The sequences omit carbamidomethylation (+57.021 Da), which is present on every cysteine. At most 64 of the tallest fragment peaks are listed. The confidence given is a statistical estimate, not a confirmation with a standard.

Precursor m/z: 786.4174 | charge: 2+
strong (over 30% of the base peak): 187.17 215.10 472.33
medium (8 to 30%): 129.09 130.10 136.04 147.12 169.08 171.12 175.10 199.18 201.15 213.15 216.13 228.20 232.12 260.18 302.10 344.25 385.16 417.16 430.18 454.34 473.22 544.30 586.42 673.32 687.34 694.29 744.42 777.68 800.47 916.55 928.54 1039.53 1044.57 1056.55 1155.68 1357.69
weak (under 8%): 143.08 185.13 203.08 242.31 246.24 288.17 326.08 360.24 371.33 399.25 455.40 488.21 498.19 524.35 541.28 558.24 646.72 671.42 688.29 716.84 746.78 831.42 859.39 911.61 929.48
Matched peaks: 129.09 [y1-H2O]; 147.12 [y1]; 187.17 [a2]; 215.10 [b2]; 242.31 [y2-H2O]; 260.18 [y2]; 302.10 [b3]; 399.25 [b4-H2O]; 417.16 [b4]; 454.34 [y4-H2O]; 472.33 [y4]; 473.22 [y4 iso1]; 488.21 [a5]; 498.19 [b5-H2O]; 586.42 [y5]; 687.34 [y6]; 688.29 [y6 iso1]; 744.42 [a7]; 777.68 [p-H2O 2+]; 800.47 [y7]; 911.61 [y8-NH3]; 928.54 [y8]; 929.48 [y8 iso1]; 1039.53 [y9-NH3]; 1056.55 [y9]; 1155.68 [y10]; 1357.69 [y12]
Hits:
1) TISDVQQITNPDLK, 0.99
Modifications: none
Elemental formula: C67H114N18O25
Explained intensity: 57%
Backbone bonds with an ion: 11 of 13
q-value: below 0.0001

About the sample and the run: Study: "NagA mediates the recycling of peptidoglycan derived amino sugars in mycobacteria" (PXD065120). Sample origin: Mycolicibacterium smegmatis. Recorded for this sample: material: whole cells; medium: Middlebrook 7H9; time: mid-exponential phase (OD600 0.8); genotype: wild type. Cleavage enzyme: trypsin. Which instrument? Orbitrap Fusion. Expect fragment mass errors of up to 0.5 m/z.